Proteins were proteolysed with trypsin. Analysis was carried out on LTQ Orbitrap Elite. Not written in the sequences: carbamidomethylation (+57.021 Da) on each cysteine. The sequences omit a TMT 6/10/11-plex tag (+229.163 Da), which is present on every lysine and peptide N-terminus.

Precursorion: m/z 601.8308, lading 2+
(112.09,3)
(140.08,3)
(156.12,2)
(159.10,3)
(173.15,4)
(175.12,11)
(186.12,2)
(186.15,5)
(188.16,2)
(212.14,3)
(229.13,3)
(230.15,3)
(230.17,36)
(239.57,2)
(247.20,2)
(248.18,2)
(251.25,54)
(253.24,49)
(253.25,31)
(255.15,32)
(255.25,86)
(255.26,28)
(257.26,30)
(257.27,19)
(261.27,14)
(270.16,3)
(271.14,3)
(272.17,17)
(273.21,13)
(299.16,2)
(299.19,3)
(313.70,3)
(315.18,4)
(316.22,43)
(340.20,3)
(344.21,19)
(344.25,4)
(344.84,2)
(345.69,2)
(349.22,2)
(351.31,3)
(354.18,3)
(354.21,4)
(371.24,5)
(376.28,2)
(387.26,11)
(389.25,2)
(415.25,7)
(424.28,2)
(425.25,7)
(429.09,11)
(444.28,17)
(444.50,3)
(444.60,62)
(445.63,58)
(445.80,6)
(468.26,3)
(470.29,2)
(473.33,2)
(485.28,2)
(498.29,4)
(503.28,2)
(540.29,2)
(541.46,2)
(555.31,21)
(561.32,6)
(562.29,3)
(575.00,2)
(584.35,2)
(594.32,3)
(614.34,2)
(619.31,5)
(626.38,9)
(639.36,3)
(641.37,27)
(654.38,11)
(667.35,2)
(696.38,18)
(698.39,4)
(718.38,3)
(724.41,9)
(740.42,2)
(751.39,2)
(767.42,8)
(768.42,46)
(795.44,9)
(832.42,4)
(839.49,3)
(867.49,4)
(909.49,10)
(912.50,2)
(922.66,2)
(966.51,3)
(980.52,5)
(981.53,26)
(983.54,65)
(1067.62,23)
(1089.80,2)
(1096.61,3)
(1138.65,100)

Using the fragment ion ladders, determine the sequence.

Precursor m/z 601.8308 at 2+ works out to 1201.647 Da neutral mass.

y series from the C-terminal end, starting value H2O + H+ (19.018):
y1 175.12: +156.10 = R
y2 272.17: +97.05 = P
y3 371.24: +99.07 = V
y4 485.28: +114.04 = N
y5 584.35: +99.07 = V
y6 641.37: +57.02 = G
From: last y ion; to: whole peptide (MH+); difference: 561.28 = a gap, not read here

b series | from N-terminus | start H+ (1.007):
b1 344.21: +343.20 = N with the terminal +229.16
b2 415.25: +71.04 = A
b3 562.29: +147.04 = M(+15.99)
b4 619.31: +57.02 = G
b5 718.38: +99.07 = V
b6 832.42: +114.04 = N
Delta mass, final b ion to full peptide (MH+ minus water): 352.22 = a gap, not read here

Assigned peptide NAM(ox)GVNVPR, theoretical mass 1201.644 Da.

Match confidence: confident, 99%
Matched peaks: 112.09 imm(R-NH3), 175.12 y1, 230.17 whole tag, 255.15 y2-NH3, 272.17 y2, 316.22 a1, 344.21 b1, 354.21 y3-NH3, 371.24 y3, 387.26 a2, 415.25 b2, 468.26 y4-NH3, 485.28 y4, 498.29 b3-CH4SO, 555.31 b4-CH4SO, 562.29 b3, 584.35 y5, 619.31 b4, 641.37 y6, 654.38 b5-CH4SO, 718.38 b5, 724.41 y7-CH4SO, 768.42 b6-CH4SO, 795.44 y8-CH4SO, 832.42 b6, 867.49 b7-CH4SO